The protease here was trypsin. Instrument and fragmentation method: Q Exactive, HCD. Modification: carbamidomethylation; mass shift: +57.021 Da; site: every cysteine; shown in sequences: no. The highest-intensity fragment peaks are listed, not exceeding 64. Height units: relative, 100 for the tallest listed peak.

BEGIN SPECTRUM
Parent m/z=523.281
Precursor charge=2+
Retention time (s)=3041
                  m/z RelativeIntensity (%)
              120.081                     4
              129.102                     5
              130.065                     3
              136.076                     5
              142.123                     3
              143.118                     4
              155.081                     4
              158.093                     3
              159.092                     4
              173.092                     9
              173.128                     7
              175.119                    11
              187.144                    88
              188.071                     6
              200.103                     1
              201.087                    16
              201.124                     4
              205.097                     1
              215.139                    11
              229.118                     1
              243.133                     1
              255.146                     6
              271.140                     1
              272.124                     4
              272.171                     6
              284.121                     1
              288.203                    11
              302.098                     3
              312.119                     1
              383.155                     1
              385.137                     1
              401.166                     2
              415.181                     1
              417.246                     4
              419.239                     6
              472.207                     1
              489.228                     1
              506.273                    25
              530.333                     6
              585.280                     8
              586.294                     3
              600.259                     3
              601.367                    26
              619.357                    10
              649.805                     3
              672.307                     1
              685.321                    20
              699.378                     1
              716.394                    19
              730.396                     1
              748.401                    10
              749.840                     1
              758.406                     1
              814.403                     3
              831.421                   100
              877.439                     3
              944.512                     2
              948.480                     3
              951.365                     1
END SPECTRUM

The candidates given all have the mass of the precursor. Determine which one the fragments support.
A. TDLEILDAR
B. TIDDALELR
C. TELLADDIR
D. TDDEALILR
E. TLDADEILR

B, i.e. TIDDALELR.

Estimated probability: 99%
Ion assignments: 158.093 is y1-NH3, 175.119 is y1, 187.144 is a2, 201.124 is int(ID-CO), 215.139 is b2, 229.118 is int(ID), 243.133 is int(LE), 288.203 is y2, 302.098 is int(DDA), 415.181 is int(IDDA), 417.246 is y3, 530.333 is y4, 601.367 is y5, 716.394 is y6, 831.421 is y7, 944.512 is y8